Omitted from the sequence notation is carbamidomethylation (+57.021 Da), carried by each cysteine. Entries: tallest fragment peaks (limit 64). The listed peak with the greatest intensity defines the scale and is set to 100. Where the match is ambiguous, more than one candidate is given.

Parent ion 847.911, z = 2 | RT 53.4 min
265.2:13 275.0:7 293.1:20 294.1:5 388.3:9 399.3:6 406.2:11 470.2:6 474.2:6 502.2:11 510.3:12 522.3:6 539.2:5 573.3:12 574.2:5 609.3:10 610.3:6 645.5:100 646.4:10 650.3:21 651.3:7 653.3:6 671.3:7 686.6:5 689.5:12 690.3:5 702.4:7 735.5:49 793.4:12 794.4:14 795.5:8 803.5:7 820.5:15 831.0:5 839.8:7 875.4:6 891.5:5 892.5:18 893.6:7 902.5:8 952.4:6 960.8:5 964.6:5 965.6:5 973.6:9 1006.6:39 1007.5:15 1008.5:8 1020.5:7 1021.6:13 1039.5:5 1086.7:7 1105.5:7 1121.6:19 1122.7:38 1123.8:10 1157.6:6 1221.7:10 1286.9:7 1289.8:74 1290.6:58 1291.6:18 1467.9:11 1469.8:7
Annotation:
522.3  y4
650.3  y5
820.5  y7
891.5  y8
1006.6  y9
1105.5  y10
1289.8  y12
645.5  y12++
293.1  b2
406.2  b3
689.5  b6
803.5  y7-NH3
388.3  b3-H2O
573.3  b5-NH3
671.3  b6-H2O
265.2  a2
574.2  b5-NH3 isotope
651.3  y5 isotope
690.3  b6 isotope
1007.5  y9 isotope
1290.6  y12 isotope
Likeliest peptide: EYIPSVDAGIQESMR (confident, 99%)
Modifications: none
Explained intensity: 51%
Source protein: Elongation factor G (fusA, A0A9X5LUN3)
Stretches of unproven order: E1-Y2, P4-S5, G9-I10, E12-R15

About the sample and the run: Origin (species): Cutibacterium granulosum DSM 20700. Proteins were digested with trypsin. Fragmentation: CID; instrument: Orbitrap Fusion Lumos. Low-resolution MS/MS; allow 0.5 m/z on fragment masses.